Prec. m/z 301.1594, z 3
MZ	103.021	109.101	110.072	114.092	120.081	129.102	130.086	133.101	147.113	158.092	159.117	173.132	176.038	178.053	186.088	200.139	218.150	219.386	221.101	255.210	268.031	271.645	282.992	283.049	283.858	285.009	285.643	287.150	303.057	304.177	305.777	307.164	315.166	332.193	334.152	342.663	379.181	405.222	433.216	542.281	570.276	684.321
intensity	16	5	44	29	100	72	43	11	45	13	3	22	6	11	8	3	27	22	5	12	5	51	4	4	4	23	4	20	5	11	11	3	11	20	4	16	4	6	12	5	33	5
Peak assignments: y1 +K at 147.113, y2 +A at 218.150, y3 +N at 332.193, b2 +FR at 304.177, b3 +E at 433.216, b4 +H at 570.276, b4++ at 285.643, b5 +N at 684.321, b5++ at 342.663, y1-H2O at 129.102, y1-NH3 at 130.086, y2-H2O at 200.139, y3-NH3 at 315.166, b2-NH3 at 287.150, b5-NH3++ at 334.152, a3 at 405.222, a4 at 542.281, internal NA-CO at 158.092, internal NA at 186.088, immonium H at 110.072, immonium F at 120.081
Proposed peptide: FREHNAK
Conf.: 99%
Mods: none | Source protein: Apolipoprotein B-100 (APOB, P04114)

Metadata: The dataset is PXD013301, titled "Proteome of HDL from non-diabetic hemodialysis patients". The biological source of the sample is Homo sapiens. The protein sample was treated with trypsin for digestion. The instrument was Q Exactive.